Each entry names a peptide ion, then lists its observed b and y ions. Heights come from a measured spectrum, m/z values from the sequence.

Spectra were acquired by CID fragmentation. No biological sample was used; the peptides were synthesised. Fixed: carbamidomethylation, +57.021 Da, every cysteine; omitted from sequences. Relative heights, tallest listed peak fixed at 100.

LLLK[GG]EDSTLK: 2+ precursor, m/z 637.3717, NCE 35
227.18 10 b2
260.20 3 y2
340.26 4 b3
356.22 5 b5²⁺
361.24 3 y3
448.28 11 y4
457.25 1 b7²⁺
467.75 6 y7²⁺
507.78 3 b8²⁺
524.29 100 y8²⁺
563.30 14 y5
564.32 3 b9²⁺
580.83 26 y9²⁺
582.40 13 b4
692.35 29 y6
711.44 5 b5
826.47 9 b6
913.50 4 b7
934.48 30 y7
1014.55 3 b8
1047.57 24 y8
1127.63 8 b9

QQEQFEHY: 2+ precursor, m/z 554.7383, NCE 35
182.08 47 y1
257.12 8 b2
319.14 27 y2
386.17 10 b3
426.68 15 y6²⁺
448.18 32 y3
464.20 66 b7²⁺
490.71 2 y7²⁺
514.23 6 b4
595.25 100 y4
723.31 24 y5
852.35 24 y6
927.40 6 b7
980.41 13 y7

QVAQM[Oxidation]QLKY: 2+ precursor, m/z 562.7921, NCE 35
182.08 45 y1
228.13 18 b2
310.18 100 y2
413.71 18 y6²⁺
423.26 18 y3
449.23 36 y7²⁺
472.26 27 b8²⁺
551.32 18 y4
698.35 36 y5
815.41 73 b7
826.41 18 y6
897.45 64 y7

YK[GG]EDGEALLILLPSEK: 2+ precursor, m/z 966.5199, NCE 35
363.19 6 y3
406.21 13 b2
460.24 100 y4
535.25 11 b3
573.32 45 y5
623.82 1 b10²⁺
650.28 12 b4
686.41 54 y6
707.30 2 b5
799.49 41 y7
836.34 17 b6
884.99 3 y15²⁺
893.47 1 b15²⁺
907.38 11 b7
912.58 29 y8
1020.46 21 b8
1025.66 16 y9
1096.70 21 y10
1133.55 31 b9
1225.74 4 y11
1246.63 44 b10
1282.76 23 y12
1359.72 44 b11
1397.79 19 y13
1472.80 80 b12
1526.83 33 y14
1785.93 1 b15

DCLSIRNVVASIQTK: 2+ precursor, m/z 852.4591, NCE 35
248.16 9 y2
276.06 9 b2
376.22 23 y3
423.26 5 y8²⁺
430.21 5 b7²⁺
476.18 5 b4
479.74 9 b8²⁺
480.28 14 y9²⁺
489.30 23 y4
529.28 18 b9²⁺
558.33 9 y10²⁺
564.80 9 b10²⁺
576.34 45 y5
608.31 9 b11²⁺
614.87 5 y11²⁺
647.37 64 y6
714.93 9 y13²⁺
728.88 27 b13²⁺
745.37 14 b6
746.44 41 y7
779.41 32 b14²⁺
845.51 100 y8
958.48 32 b8
959.55 50 y9
1057.55 64 b9
1115.65 9 y10
1128.58 50 b10
1215.61 32 b11
1328.70 36 b12
1456.76 18 b13

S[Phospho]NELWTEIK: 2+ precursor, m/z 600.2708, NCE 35
245.65 3 y4²⁺
260.20 18 y2
282.05 6 b2
338.69 3 y5²⁺
389.24 14 y3
395.23 2 y6²⁺
411.09 30 b3
459.75 6 y7²⁺
490.29 76 y4
516.77 3 y8²⁺
524.18 100 b4
676.37 67 y5
710.25 17 b5
789.45 36 y6
811.30 5 b6
918.49 12 y7
940.34 5 b7
1053.43 8 b8